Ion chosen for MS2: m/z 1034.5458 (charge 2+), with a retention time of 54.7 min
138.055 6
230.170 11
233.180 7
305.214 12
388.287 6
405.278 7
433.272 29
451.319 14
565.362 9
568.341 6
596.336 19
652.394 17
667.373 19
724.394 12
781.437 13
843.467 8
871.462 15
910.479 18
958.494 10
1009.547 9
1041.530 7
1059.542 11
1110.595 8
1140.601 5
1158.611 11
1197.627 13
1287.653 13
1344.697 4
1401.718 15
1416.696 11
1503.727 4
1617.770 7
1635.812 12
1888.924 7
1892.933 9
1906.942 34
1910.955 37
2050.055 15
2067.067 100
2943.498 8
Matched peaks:
| m/z | ion |
|---|---|
| 305.214 | tag ion |
| 405.278 | a1 |
| 433.272 | b1 |
| 451.319 | y1 |
| 565.362 | y2 |
| 568.341 | a2 |
| 596.336 | b2 |
| 652.394 | y3 |
| 667.373 | b3 |
| 724.394 | b4 |
| 781.437 | y4 |
| 843.467 | a5 |
| 871.462 | b5 |
| 910.479 | y5 |
| 958.494 | b6 |
| 1009.547 | y6 |
| 1041.530 | b7-H2O |
| 1059.542 | b7 |
| 1110.595 | y7 |
| 1140.601 | b8-H2O |
| 1158.611 | b8 |
| 1197.627 | y8 |
| 1287.653 | b9 |
| 1344.697 | y9 |
| 1401.718 | y10 |
| 1416.696 | b10 |
| 1503.727 | b11 |
| 1617.770 | b12 |
| 1635.812 | y12 |
Match: [TMTpro]-QYAGFSTVEESNK[TMTpro]
Confidence: 99%
Elemental formula: C79[13C]14H144N18[15N]4O30
Calculated monoisotopic mass: 2067.0770 Da
Intensity explained: 58%
Bonds covered: 12 of 12
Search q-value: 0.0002
Protein match: Methylmalonyl-CoA mutase, mitochondrial (Mmut, D3ZKG1)
Location: 192-204
Order not fixed by the main ion series: none

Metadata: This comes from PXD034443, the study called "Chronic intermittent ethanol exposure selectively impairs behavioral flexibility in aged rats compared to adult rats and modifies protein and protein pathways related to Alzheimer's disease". The sample was taken from Rattus norvegicus. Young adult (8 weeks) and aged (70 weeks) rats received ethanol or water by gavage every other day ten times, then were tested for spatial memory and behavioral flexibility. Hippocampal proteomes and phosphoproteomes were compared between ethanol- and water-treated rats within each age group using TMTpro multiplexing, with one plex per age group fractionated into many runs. The sample: material: hippocampus; time: aged (70 weeks old at start); tmt mix: ethanol gavage and water gavage rats; fraction: 24. Enzyme used for proteolysis: trypsin. The experiment used Q Exactive HF as its mass spectrometer.